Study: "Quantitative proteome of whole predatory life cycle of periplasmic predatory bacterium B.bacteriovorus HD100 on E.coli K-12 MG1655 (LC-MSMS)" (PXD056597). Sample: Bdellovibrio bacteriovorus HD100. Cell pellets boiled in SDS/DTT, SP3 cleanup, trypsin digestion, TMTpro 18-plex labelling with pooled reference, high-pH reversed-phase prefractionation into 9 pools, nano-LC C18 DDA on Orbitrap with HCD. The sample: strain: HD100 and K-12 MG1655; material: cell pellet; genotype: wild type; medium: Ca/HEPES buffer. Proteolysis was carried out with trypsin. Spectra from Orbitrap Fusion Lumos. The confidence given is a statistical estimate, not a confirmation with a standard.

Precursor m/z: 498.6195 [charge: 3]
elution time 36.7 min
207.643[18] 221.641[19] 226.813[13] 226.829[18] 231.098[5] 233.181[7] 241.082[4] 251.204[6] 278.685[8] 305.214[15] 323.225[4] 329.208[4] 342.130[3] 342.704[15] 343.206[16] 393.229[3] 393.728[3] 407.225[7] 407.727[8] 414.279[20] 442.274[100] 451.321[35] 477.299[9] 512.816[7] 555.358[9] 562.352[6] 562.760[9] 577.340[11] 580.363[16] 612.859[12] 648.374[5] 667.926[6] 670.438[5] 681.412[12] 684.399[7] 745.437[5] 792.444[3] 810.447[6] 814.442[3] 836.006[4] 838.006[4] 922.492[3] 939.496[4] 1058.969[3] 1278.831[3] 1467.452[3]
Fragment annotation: 451.321 = y1 +K(tmtpro), 580.363 = y2 +E, 681.412 = y3 +T, 810.447 = y4 +E, 939.496 = y5 +E, 442.274 = b1 +(tmtpro)-H, 221.641 = b1++, 555.358 = b2 +I, 684.399 = b3 +E, 342.704 = b3++, 407.225 = b4++ +E, 562.352 = y2-H2O, 792.444 = y4-H2O, 414.279 = a1, 231.098 = int ET, 305.214 = cleaved tag
Sequence: (tmtpro)-HIEETEK(tmtpro)
Estimated confidence: firm, 99%
Modifications: a TMTpro tag on the N-terminus and a TMTpro tag on K7 | Formula: C53[13C]14H110N12[15N]4O21 | Precursor error: -1.1 ppm | Intensity explained: 58% | Backbone bonds with an ion: 6 of 6 | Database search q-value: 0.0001 | Protein match: Cation efflux system protein, AcrB/AcrD/AcrF family protein (Bd2226, Q6ML00) | Protein positions: 999-1005 | Protein's organism: Bdellovibrio bacteriovorus | Residues whose order the peaks leave open: none